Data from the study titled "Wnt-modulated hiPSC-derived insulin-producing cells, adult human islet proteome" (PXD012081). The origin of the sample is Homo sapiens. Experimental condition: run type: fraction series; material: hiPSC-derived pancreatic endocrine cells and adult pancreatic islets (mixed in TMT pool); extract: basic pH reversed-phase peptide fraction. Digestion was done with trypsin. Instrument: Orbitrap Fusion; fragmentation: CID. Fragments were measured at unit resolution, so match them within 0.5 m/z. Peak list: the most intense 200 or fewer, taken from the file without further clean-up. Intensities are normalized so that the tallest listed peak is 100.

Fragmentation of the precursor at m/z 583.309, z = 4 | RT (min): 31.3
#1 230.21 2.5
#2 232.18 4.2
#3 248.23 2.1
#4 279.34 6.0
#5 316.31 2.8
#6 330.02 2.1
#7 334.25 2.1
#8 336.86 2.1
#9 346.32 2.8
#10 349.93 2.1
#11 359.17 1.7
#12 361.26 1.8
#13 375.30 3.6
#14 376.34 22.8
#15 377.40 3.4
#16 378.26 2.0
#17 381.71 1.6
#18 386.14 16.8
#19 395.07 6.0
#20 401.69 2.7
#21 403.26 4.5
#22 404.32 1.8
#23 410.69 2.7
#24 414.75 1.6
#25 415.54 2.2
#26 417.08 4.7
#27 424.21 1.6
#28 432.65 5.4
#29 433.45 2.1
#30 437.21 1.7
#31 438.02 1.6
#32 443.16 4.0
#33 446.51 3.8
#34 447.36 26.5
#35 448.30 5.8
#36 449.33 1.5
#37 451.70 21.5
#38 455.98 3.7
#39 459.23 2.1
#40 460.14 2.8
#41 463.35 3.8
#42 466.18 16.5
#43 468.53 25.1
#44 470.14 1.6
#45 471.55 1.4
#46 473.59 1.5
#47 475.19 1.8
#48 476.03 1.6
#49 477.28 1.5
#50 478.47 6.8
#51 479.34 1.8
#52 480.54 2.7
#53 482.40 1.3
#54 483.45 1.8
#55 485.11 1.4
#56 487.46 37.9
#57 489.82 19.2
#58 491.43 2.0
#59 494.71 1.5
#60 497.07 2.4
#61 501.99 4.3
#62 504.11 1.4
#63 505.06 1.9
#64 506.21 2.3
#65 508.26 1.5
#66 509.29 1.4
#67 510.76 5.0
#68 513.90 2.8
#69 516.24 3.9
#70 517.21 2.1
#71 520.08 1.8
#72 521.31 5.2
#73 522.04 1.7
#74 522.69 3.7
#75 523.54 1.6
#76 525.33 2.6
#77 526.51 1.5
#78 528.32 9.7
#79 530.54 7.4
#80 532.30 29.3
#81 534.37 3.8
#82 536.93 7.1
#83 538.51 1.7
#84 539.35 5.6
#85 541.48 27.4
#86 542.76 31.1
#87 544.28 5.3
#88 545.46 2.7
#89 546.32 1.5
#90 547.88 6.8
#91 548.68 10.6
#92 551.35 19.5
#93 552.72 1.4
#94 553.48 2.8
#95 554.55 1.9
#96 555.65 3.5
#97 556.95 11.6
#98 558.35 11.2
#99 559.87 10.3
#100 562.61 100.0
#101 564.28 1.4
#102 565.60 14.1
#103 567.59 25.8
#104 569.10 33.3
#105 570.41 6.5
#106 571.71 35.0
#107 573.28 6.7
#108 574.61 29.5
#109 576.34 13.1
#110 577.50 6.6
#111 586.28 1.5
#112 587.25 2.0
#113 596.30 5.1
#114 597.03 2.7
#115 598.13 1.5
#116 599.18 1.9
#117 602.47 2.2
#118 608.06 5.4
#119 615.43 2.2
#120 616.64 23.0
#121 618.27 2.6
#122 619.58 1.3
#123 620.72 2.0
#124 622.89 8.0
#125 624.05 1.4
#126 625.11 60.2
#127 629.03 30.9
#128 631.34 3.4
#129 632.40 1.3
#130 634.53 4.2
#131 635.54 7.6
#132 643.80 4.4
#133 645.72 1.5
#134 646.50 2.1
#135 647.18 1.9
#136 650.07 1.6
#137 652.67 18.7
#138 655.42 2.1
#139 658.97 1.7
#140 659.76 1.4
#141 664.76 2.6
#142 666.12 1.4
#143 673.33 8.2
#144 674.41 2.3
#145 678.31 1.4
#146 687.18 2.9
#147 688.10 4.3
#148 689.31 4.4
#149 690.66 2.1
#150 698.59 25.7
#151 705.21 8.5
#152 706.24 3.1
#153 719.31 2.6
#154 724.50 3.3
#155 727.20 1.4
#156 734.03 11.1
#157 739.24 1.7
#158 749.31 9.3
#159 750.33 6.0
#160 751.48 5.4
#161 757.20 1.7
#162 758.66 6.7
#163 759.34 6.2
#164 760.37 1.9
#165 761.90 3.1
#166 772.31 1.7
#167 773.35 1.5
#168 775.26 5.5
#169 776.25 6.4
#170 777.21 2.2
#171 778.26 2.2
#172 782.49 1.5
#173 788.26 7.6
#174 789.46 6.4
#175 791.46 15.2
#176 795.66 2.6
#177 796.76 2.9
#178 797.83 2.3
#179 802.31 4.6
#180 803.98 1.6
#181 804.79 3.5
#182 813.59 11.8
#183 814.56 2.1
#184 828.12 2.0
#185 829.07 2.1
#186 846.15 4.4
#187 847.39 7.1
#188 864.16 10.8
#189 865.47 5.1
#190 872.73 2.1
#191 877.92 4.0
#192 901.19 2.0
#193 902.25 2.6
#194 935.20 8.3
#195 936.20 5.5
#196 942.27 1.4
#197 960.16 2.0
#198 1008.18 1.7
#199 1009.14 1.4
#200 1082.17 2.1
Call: [TMT6plex]-EQVYDAM[Oxidation]GEK[TMT6plex]EEAK[TMT6plex] (99%)
Chemical formula: C92[13C]12H167N20[15N]3O34S | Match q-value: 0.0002 | Protein: Nuclear autoantigenic sperm protein (NASP, P49321) | Position in protein: 145-158 | Organism: Homo sapiens | Precursor neutral mass: 2329.207 Da | Order taken from the database: E1-Q2, V3-Y4, G8-K10
Fragment matches:
376.34,y1+
447.36,y2+
576.34,y3+
705.21,y4+
625.11,y7++
698.59,y8++
466.18,y8+++
734.03,y9++
489.82,y9+++
791.46,y10++
528.32,y10+++
487.46,b2+
749.31,b4+
813.59,b10++
558.35,a3+ or y3-H2O+
377.40,y1+ M+1
448.30,y2+ M+1
577.50,y3+ M+1
706.24,y4+ M+1